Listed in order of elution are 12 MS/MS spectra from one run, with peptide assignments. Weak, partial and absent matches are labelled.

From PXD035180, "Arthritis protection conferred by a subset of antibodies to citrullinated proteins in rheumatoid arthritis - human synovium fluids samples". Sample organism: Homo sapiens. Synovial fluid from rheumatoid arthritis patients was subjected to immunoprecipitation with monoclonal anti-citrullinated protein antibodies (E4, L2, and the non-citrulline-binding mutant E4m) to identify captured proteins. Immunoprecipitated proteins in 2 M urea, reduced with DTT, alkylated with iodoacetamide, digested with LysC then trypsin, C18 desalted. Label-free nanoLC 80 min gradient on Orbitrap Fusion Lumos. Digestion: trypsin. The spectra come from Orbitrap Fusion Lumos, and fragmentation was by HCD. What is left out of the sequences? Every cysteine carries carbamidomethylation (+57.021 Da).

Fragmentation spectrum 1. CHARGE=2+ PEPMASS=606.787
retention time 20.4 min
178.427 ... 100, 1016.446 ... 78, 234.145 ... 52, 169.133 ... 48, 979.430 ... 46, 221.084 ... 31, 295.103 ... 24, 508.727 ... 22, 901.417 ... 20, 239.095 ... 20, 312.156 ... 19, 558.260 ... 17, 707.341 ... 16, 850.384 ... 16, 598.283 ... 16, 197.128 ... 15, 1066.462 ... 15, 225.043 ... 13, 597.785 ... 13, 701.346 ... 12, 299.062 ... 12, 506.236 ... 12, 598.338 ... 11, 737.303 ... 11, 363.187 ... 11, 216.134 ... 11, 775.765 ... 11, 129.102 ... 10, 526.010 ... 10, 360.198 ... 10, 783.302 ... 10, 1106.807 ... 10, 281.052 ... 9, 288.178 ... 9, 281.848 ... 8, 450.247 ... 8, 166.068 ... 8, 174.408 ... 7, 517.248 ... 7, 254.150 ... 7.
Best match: PVDGHCALESK 99%
Fragment annotation: y2 at 234.15 | y3 at 363.19 | y6 at 707.34 | y8 at 901.42 | y9 at 1016.45 | y9²⁺ at 508.73 | y10²⁺ at 558.26 | b2 at 197.13 | b3 at 312.16 | b5 at 506.24 | b7 at 737.30 | b8 at 850.38 | b9 at 979.43 | b10 at 1066.46 | y1-H2O at 129.10 | y2-H2O at 216.13 | a2 at 169.13 | precursor-H2O²⁺ at 597.79 | precursor-H2O²⁺+i at 598.28

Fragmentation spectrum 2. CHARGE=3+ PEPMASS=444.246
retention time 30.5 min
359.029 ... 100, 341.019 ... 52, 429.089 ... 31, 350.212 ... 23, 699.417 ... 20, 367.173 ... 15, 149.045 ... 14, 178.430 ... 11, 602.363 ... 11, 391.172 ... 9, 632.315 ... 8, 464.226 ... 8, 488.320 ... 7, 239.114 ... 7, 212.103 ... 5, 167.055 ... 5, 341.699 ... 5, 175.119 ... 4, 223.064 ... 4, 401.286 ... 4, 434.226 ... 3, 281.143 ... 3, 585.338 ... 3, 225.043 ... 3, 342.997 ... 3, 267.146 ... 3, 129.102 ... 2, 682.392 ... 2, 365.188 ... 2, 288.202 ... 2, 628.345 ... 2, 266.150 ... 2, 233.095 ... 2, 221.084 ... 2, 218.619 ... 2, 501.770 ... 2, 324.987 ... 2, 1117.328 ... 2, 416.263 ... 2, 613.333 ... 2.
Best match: THQPPAPNSLIR 99%
Fragment annotation: y1 at 175.12 | y2 at 288.20 | y3 at 401.29 | y4 at 488.32 | y5 at 602.36 | y6 at 699.42 | y6²⁺ at 350.21 | b2 at 239.11 | b3 at 367.17 | b4 at 464.23 | b5²⁺ at 281.14 | b6 at 632.32 | b7²⁺ at 365.19 | y5-NH3 at 585.34 | y6-NH3 at 682.39 | y6-NH3²⁺ at 341.70 | internal-PPA at 266.15

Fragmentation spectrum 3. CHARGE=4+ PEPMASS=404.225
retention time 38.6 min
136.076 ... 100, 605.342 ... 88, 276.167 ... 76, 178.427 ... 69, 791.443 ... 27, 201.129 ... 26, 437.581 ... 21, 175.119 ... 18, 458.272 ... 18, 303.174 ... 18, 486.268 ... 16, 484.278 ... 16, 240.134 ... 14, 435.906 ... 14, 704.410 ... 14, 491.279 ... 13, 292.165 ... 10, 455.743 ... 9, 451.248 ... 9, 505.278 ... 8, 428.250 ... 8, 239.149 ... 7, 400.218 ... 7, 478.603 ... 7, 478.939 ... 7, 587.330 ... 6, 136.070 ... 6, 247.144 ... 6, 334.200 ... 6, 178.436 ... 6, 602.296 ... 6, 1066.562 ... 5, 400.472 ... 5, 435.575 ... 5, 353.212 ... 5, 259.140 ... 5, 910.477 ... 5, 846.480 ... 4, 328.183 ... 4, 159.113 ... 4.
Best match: YKQKFQSVFT[Dehydrated]VTR 85%; else anything else 15%
Fragment annotation: y1 at 175.12 | y2 at 276.17 | y4 at 458.27 | y5 at 605.34 | y5²⁺ at 303.17 | y6 at 704.41 | y7 at 791.44 | y9 at 1066.56 | y12³⁺ at 484.28 | b2 at 292.17 | b7 at 910.48 | b7²⁺ at 455.74 | b8²⁺ at 505.28 | y2-NH3 at 259.14 | y5-H2O at 587.33 | y8-H2O²⁺ at 451.25 | internal-VF at 247.14 | Y immonium at 136.08

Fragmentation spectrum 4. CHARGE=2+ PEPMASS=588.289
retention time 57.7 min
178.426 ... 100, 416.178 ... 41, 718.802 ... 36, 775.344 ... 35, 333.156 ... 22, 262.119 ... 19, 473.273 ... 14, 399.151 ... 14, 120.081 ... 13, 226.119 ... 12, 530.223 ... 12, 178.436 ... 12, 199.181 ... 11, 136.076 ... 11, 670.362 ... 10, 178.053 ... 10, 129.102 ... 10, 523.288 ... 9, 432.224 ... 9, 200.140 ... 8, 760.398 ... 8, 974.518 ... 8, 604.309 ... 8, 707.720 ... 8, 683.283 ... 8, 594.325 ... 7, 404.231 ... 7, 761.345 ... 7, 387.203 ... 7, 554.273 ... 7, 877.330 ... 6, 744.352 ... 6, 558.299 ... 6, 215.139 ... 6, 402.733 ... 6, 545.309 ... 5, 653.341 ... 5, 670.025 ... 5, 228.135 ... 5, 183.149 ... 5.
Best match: FNAVLTNPQGD 99%
Fragment annotation: y4 at 416.18 | y5 at 530.22 | y7 at 744.35 | b2 at 262.12 | b3 at 333.16 | b4 at 432.22 | b5 at 545.31 | b7 at 760.40 | y4-NH3 at 399.15 | a4 at 404.23 | F immonium at 120.08

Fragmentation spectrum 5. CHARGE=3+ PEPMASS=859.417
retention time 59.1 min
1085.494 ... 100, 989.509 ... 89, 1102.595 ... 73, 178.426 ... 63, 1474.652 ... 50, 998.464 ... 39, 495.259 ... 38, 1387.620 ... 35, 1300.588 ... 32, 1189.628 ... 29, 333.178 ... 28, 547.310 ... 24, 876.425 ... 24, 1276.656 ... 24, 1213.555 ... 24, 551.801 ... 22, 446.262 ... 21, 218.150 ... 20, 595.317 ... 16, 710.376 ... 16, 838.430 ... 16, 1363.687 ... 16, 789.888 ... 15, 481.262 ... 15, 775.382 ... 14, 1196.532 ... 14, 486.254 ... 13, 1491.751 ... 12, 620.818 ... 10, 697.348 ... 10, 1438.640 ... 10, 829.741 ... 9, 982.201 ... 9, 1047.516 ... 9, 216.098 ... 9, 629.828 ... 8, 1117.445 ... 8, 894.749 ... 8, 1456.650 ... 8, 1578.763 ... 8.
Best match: GM[Dioxidation]TRPLSTLISSSQSCQYTLDAK 80%; else anything else 20%
Fragment annotation: y2 at 218.15 | y3 at 333.18 | y4 at 446.26 | y5 at 547.31 | y6 at 710.38 | y7 at 838.43 | y8 at 998.46 | y9 at 1085.49 | y10 at 1213.56 | y11 at 1300.59 | y12 at 1387.62 | y13 at 1474.65 | b7 at 775.38 | b8 at 876.43 | b9 at 989.51 | b9²⁺ at 495.26 | b10 at 1102.60 | b10²⁺ at 551.80 | b11 at 1189.63 | b11²⁺ at 595.32 | b12 at 1276.66 | b13 at 1363.69 | b14 at 1491.75 | b15²⁺ at 789.89 | y10-NH3 at 1196.53 | y13-H2O at 1456.65 | b9-H2O²⁺ at 486.25 | b12-H2O²⁺ at 629.83 | internal-SQ at 216.10

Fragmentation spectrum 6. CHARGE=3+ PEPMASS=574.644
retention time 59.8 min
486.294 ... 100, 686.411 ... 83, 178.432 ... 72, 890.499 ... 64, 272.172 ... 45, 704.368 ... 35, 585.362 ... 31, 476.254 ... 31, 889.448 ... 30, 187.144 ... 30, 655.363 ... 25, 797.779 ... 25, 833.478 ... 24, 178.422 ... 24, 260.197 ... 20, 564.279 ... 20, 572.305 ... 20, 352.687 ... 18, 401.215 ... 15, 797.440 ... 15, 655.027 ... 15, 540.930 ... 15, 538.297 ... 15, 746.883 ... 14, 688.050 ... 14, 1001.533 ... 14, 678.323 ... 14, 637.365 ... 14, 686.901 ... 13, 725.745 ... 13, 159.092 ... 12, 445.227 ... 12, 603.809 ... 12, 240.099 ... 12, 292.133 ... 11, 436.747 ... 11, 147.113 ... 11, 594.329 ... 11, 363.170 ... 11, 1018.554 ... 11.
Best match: M[Dioxidation]KALVEQGFTVPEIK 90%
Fragment annotation: y1 at 147.11 | y2 at 260.20 | y4 at 486.29 | y5 at 585.36 | y6 at 686.41 | y7 at 833.48 | y8 at 890.50 | y9 at 1018.55 | b2 at 292.13 | b3 at 363.17 | b4 at 476.25 | b6 at 704.37 | b6²⁺ at 352.69 | b8 at 889.45 | b8²⁺ at 445.23 | y8-H2O²⁺ at 436.75 | y9-NH3 at 1001.53

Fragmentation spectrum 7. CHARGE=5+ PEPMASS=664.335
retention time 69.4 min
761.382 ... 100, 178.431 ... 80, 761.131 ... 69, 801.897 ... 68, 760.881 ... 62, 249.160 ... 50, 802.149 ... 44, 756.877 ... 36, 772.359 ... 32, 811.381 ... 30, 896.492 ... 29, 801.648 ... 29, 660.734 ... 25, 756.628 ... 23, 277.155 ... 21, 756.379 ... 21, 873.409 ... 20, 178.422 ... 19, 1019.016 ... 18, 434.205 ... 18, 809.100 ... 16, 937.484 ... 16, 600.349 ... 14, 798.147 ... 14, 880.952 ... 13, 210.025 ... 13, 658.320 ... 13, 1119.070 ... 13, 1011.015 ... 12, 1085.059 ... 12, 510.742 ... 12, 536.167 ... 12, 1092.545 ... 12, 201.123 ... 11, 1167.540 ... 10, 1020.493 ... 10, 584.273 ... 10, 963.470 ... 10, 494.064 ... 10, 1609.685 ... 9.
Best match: IYSLWEHSTKNHLQLEGLFFTNGEHTSK picked at isotope +1 90%
Fragment annotation: y6 at 658.32 | y7 at 772.36 | y8 at 873.41 | y9²⁺ at 510.74 | y10 at 1167.54 | y10²⁺ at 584.27 | b2 at 277.16 | b17²⁺ at 1019.02 | a2 at 249.16 | precursor-NH3⁵⁺ at 660.73

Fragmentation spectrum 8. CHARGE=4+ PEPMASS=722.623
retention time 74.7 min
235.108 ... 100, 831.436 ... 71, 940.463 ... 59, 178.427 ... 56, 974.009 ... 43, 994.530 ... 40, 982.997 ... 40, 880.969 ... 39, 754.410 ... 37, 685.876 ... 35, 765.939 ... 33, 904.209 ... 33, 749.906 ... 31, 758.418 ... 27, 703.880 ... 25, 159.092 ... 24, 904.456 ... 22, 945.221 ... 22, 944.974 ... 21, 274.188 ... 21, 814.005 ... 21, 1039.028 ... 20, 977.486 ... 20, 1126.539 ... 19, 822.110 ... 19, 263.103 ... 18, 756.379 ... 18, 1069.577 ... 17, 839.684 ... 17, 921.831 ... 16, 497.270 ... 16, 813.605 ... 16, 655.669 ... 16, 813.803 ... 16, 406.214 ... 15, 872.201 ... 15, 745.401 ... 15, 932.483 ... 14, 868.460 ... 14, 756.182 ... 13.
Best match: RNLQNNAEWVYQGAIRQIDDIDVR picked at isotope +1 90%
Fragment annotation: y2 at 274.19 | y12²⁺ at 685.88 | y13²⁺ at 749.91 | y14²⁺ at 831.44 | y15²⁺ at 880.97 | y16²⁺ at 974.01 | b7²⁺ at 406.21 | b8 at 940.46 | b9 at 1126.54 | W immonium at 159.09

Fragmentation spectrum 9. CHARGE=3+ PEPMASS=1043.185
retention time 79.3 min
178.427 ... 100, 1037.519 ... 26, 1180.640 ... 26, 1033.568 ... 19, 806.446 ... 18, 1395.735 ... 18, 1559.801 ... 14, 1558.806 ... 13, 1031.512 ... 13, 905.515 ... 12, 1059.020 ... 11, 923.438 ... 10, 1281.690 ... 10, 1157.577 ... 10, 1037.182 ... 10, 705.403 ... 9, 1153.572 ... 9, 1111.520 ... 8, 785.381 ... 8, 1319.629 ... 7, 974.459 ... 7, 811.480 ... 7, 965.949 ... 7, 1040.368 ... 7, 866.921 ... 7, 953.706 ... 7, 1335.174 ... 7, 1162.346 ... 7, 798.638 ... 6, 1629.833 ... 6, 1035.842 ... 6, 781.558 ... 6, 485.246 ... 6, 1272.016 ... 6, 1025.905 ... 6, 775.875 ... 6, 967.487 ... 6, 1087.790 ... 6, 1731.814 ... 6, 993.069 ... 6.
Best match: ERAQKVVTFCDYAYNTFQVTTGGMVLK picked at isotope +1 90%
Fragment annotation: y7 at 705.40 | y8 at 806.45 | y9 at 905.52 | y10 at 1033.57 | y11 at 1180.64 | y12 at 1281.69 | y13 at 1395.74 | y14 at 1558.81 | y15 at 1629.83 | b4 at 485.25 | b7 at 811.48 | b14 at 1731.81 | b15²⁺ at 923.44 | b18²⁺ at 1111.52 | b13-H2O²⁺ at 775.88 | precursor-NH3³⁺ at 1037.18 | precursor-NH3³⁺+i at 1037.52 | y14+i at 1559.80

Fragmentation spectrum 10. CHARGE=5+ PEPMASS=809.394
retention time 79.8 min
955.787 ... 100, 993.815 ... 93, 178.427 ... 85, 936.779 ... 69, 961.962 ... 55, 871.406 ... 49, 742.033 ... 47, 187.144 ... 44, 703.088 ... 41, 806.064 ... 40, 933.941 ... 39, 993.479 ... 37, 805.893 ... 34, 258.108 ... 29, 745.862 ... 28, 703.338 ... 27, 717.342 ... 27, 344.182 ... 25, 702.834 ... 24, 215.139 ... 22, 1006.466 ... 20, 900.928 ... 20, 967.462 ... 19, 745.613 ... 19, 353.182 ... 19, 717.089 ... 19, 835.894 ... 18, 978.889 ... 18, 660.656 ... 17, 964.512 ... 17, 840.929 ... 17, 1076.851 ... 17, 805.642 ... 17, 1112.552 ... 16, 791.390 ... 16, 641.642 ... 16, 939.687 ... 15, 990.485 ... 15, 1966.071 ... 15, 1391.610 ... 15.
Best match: TLEVEIEPGVRDGMEYPFIGEGEPHVDGEPGDLRFR picked at isotope +1 60%; else anything else 40%
Fragment annotation: y17²⁺ at 933.94 | y18²⁺ at 990.49 | y18³⁺ at 660.66 | y20²⁺ at 1112.55 | y20³⁺ at 742.03 | y29³⁺ at 1076.85 | b2 at 215.14 | b3 at 344.18 | b16-H2O²⁺ at 900.93 | a2 at 187.14

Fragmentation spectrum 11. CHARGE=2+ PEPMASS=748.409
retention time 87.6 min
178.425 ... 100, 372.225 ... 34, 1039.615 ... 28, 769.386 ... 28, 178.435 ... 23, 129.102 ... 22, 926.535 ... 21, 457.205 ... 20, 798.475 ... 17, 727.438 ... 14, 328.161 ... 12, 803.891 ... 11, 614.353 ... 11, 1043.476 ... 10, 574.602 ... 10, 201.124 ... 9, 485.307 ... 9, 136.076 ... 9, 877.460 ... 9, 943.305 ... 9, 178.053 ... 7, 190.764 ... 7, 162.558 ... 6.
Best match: [Carbamyl]-LNGEIQALELPQK 90%
Fragment annotation: y3 at 372.23 | y4 at 485.31 | y5 at 614.35 | y6 at 727.44 | y7 at 798.48 | y8 at 926.54 | y9 at 1039.62 | b3 at 328.16 | b4 at 457.21 | b7 at 769.39 | a1 at 129.10

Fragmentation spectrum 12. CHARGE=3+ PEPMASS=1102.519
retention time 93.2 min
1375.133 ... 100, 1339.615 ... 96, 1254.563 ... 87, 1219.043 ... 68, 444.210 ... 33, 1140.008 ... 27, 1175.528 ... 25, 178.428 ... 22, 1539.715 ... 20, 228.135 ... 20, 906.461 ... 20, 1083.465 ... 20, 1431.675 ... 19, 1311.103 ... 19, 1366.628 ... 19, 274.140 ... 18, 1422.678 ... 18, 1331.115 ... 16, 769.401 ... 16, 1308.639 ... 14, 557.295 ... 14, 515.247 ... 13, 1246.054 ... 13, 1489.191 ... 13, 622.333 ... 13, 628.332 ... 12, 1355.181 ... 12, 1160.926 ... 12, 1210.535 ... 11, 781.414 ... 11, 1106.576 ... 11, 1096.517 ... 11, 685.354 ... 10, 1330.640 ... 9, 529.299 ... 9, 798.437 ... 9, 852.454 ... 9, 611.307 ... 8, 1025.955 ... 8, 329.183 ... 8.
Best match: LNTDIAGLASAIDM[Dioxidation]STNYNSDSLHFSNVFR 85%; else anything else 15%
Fragment annotation: y5 at 622.33 | y6 at 769.40 | y7 at 906.46 | y9 at 1106.58 | y10²⁺ at 611.31 | y11 at 1308.64 | y12 at 1422.68 | y17²⁺ at 1025.96 | y18²⁺ at 1083.47 | y19²⁺ at 1140.01 | y20²⁺ at 1175.53 | y21²⁺ at 1219.04 | y22²⁺ at 1254.56 | y23²⁺ at 1311.10 | y24²⁺ at 1339.62 | y25²⁺ at 1375.13 | y26²⁺ at 1431.68 | y27²⁺ at 1489.19 | y28²⁺ at 1539.72 | b2 at 228.14 | b3 at 329.18 | b4 at 444.21 | b5 at 557.30 | b6 at 628.33 | b7 at 685.35 | b8 at 798.44 | y21-NH3²⁺ at 1210.54 | y22-NH3²⁺ at 1246.05 | y25-NH3²⁺ at 1366.63 | b8-NH3 at 781.41 | b9-NH3 at 852.45 | a5 at 529.30 | precursor-H2O³⁺ at 1096.52